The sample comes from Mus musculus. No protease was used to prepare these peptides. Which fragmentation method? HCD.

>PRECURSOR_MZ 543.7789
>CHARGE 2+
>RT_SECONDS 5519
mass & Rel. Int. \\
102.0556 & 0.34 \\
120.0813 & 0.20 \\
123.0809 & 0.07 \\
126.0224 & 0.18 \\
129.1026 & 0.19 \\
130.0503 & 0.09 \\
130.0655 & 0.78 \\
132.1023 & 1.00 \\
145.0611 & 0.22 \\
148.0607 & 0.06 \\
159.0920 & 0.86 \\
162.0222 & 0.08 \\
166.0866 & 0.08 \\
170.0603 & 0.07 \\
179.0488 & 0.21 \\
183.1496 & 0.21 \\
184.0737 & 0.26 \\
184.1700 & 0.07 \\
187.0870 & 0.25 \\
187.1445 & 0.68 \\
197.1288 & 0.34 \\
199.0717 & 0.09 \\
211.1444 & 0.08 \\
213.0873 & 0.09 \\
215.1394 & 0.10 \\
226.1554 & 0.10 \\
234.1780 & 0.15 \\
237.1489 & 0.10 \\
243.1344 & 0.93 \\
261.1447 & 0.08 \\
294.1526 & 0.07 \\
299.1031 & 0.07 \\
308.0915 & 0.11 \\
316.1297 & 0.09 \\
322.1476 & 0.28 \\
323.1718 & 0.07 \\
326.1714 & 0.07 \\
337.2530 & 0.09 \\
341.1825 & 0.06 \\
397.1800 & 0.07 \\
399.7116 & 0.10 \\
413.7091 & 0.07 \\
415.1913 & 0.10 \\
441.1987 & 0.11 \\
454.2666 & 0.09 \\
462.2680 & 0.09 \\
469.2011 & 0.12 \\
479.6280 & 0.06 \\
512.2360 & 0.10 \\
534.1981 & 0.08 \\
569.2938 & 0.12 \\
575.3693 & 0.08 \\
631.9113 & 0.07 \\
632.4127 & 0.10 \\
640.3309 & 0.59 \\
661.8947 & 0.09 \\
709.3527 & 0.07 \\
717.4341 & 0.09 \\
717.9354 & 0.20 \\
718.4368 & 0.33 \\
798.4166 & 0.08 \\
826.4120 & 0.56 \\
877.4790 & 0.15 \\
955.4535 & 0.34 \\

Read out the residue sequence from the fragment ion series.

From precursor m/z 543.7789 and charge 2+, the neutral mass comes to 1085.543 Da.

The b series is read from the N-terminus and starts from a proton (1.007):
b2 226.1554: +225.1481 = a gap (could be K + P, in either order)
b3 341.1825: +115.0271 = D
b4 454.2666: +113.0841 = L/I
b5 569.2938: +115.0272 = D
b6 640.3309: +71.0371 = A
b7 826.4120: +186.0811 = W
b8 955.4535: +129.0415 = E
From the end of the b ladder to the whole peptide (MH+, less water): 113.09 = L/I

Partial sequence: <gap 225.1481>DLDAWEL. Any L could be I.

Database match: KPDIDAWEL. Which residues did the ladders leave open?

225.1481 Da is KP, whose residues add up to 225.148.
Calculated mass 1085.539 Da; observed 1085.543 Da.

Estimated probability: 99%
Interpreted peaks: 102.0556 [immonium E], 132.1023 [y1], 159.0920 [immonium W], 226.1554 [b2], 243.1344 [y2-H2O], 261.1447 [y2], 323.1718 [b3-H2O], 326.1714 [internal PDI], 341.1825 [b3], 413.7091 [b7^2], 441.1987 [internal PDID], 454.2666 [b4], 512.2360 [internal PDIDA], 569.2938 [b5], 640.3309 [b6], 798.4166 [a7], 826.4120 [b7], 955.4535 [b8]